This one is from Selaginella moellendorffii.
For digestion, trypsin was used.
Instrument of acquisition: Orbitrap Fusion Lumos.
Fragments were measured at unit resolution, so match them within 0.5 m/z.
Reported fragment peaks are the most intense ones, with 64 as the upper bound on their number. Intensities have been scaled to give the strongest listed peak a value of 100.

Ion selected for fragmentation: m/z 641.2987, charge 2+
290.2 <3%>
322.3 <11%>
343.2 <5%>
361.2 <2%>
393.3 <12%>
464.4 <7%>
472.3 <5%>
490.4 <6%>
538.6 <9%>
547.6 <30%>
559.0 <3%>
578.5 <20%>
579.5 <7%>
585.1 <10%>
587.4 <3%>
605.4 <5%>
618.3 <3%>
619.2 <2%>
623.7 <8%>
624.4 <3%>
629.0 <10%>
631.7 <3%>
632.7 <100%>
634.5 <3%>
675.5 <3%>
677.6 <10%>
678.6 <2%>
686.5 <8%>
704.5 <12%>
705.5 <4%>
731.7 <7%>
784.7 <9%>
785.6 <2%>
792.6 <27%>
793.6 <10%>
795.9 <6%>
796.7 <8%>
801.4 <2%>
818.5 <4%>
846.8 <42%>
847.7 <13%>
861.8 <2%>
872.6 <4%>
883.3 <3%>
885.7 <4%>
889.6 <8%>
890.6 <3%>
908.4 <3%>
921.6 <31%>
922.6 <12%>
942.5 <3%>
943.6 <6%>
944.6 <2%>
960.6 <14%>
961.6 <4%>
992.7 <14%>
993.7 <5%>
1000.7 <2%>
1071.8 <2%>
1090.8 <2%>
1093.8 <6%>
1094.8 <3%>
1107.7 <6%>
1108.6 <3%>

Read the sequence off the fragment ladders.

The 2+ precursor ion, m/z 641.2987, has neutral mass 1280.583 Da.

y fragments, read from the C-terminus, starting with one water and one proton (19.018):
y2 322.3: +303.3 = a gap that fits F + R, or M(+15.99) + R (order open)
y3 393.3: +71.0 = A
y4 464.4: +71.1 = A
y5 578.5: +114.1 = N
y6 677.6: +99.1 = V
y7 792.6: +115.0 = D
y8 921.6: +129.0 = E
y9 992.7: +71.1 = A
y10 1093.8: +101.1 = T
Gap from the last y ion to MH+: 187.8 = a gap that fits G + M, or S + T (order open)

Start at 1.007 (a proton) and follow the b series from the N-terminus:
b? 361.2: +360.2 = a gap of unknown composition
b? 490.4: +129.2 = E
b? 605.4: +115.0 = D
b? 704.5: +99.1 = V
b? 818.5: +114.0 = N
b? 889.6: +71.1 = A
b? 960.6: +71.0 = A
b? 1107.7: +147.1 = F
Mass difference, last b ion to MH+ minus H2O: 155.9 = R

These steps get as far as [187.8]TAEDVNAAFR, leaving the gaps open.

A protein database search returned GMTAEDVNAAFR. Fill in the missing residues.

- GM: calculated 188.062, observed 187.8
Its calculated mass is 1280.582 Da, and the precursor gives 1280.583.

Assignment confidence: 0.99
Marked peaks:
322.3 y2
361.2 b4
393.3 y3
464.4 y4
472.3 b5-H2O
490.4 b5
538.6 y10-H2O^2+
547.6 y10^2+
578.5 y5
579.5 y5 iso1
587.4 b6-H2O
605.4 b6
632.7 precursor-H2O^2+
677.6 y6
678.6 y6 iso1
686.5 b7-H2O
704.5 b7
705.5 b7 iso1
792.6 y7
793.6 y7 iso1
801.4 b8-NH3
818.5 b8
872.6 b9-NH3
889.6 b9
890.6 b9 iso1
921.6 y8
922.6 y8 iso1
942.5 b10-H2O
943.6 b10-NH3
944.6 b10-NH3 iso1
960.6 b10
961.6 b10 iso1
992.7 y9
993.7 y9 iso1
1093.8 y10
1094.8 y10 iso1
1107.7 b11
1108.6 b11 iso1